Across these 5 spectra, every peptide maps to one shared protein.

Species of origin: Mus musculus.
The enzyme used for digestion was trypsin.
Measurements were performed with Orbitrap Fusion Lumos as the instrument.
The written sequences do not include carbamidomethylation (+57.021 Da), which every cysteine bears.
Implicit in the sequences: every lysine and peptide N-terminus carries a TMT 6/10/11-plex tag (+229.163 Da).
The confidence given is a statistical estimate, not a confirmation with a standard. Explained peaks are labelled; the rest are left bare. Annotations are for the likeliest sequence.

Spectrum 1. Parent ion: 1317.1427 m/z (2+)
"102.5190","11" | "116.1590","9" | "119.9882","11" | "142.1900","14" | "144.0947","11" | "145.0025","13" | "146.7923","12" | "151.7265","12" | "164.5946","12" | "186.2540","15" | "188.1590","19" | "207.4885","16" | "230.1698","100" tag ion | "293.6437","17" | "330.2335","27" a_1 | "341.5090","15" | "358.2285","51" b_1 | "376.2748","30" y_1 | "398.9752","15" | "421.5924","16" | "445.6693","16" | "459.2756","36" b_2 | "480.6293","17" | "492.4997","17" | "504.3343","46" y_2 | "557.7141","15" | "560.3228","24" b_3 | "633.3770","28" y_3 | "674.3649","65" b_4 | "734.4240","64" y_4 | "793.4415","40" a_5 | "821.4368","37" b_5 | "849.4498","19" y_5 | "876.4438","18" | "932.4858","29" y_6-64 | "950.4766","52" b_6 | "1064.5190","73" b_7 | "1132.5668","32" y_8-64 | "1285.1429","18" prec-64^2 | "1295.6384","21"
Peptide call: QTTNFENPIYAEM(ox)DTEQK
Probability correct: 0.99

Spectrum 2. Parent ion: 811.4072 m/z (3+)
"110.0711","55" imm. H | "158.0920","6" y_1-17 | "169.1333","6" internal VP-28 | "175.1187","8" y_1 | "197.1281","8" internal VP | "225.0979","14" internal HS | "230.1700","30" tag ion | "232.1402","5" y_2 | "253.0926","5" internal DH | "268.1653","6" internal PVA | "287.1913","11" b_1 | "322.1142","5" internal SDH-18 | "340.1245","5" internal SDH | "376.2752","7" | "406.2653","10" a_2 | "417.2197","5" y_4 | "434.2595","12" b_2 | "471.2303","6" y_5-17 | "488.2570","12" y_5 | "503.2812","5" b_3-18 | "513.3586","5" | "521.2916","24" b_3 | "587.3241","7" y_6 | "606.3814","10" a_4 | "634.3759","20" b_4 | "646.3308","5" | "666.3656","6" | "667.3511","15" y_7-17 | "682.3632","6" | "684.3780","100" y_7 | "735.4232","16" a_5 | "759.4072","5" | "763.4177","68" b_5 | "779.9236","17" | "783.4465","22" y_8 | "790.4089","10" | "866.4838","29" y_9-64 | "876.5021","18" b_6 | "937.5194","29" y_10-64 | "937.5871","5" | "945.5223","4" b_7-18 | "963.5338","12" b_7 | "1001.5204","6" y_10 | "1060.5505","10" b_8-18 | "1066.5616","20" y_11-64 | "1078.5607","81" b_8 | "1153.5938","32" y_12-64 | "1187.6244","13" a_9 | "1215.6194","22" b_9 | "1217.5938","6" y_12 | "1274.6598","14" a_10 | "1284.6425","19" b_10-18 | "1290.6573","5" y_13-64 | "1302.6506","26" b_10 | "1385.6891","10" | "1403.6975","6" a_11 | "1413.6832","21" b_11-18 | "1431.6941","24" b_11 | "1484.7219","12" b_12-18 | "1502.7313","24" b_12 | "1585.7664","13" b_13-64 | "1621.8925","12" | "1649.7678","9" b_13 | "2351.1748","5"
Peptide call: GFSLELSDHSEAM(ox)VPVAGQGR
Probability correct: 0.99

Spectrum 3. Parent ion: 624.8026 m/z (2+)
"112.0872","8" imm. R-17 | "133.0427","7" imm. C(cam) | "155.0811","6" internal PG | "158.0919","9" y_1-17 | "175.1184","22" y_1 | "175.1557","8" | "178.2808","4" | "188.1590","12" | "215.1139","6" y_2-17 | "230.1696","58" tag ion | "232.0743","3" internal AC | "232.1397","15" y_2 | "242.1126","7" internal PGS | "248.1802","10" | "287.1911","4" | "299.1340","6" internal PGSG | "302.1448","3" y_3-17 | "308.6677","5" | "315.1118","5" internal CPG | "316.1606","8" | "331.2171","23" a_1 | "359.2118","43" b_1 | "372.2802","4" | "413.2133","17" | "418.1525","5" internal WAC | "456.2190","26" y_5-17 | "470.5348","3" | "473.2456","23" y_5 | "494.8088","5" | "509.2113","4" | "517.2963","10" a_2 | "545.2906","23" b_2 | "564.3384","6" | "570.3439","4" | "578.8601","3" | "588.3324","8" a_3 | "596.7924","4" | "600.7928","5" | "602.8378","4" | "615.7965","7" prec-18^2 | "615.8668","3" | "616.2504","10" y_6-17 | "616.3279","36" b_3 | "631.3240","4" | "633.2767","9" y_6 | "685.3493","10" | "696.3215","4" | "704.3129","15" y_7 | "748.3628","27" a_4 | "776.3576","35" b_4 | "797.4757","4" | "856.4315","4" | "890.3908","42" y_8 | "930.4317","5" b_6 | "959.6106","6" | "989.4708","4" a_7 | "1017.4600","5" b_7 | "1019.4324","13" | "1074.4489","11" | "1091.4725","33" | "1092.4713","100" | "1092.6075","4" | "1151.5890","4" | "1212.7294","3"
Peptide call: EWACPGSGR
Probability correct: 0.99

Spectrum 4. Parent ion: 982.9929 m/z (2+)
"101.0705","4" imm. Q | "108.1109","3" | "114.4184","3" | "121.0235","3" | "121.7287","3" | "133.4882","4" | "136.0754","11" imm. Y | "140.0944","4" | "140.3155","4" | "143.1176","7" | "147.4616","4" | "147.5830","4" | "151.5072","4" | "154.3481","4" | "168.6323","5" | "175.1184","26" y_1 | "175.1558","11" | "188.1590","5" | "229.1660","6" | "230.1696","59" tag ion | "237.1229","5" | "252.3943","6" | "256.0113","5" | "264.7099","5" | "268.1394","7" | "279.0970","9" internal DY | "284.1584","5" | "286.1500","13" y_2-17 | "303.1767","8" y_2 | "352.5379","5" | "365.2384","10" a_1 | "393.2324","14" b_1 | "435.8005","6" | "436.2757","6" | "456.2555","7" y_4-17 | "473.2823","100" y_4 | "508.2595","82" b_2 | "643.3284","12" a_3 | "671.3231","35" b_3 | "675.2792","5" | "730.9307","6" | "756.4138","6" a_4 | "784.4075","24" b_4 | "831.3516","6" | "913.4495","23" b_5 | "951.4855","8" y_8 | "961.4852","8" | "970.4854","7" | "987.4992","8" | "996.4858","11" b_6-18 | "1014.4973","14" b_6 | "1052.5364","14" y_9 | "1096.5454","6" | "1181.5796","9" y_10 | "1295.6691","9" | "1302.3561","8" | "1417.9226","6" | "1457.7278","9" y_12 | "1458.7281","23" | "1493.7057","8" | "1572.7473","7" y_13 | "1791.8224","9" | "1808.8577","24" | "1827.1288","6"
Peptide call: YDYIETVTYDGIQR
Probability correct: 0.99

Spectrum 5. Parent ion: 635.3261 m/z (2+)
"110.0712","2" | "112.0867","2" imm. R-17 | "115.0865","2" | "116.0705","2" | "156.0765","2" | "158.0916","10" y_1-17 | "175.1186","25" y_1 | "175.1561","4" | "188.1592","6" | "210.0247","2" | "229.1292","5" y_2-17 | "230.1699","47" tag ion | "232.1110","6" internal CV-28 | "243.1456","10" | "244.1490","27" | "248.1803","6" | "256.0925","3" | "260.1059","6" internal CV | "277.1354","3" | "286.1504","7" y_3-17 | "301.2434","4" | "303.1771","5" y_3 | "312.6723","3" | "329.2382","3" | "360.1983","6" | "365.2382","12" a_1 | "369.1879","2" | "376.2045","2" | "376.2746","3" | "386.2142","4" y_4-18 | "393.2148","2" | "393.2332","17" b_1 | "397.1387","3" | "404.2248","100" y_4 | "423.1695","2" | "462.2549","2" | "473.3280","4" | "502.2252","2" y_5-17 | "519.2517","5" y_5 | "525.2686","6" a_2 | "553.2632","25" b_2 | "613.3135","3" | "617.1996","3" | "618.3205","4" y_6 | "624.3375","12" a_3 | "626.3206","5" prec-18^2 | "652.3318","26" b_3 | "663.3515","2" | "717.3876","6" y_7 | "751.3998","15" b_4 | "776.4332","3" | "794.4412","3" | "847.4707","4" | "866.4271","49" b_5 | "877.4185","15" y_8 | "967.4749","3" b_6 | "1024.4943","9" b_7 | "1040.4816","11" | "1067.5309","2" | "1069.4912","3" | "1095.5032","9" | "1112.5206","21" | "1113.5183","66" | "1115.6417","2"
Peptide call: YCVVDTGAR
Probability correct: 0.99

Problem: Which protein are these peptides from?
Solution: Low-density lipoprotein receptor-related protein 2 (Lrp2, A2ARV4).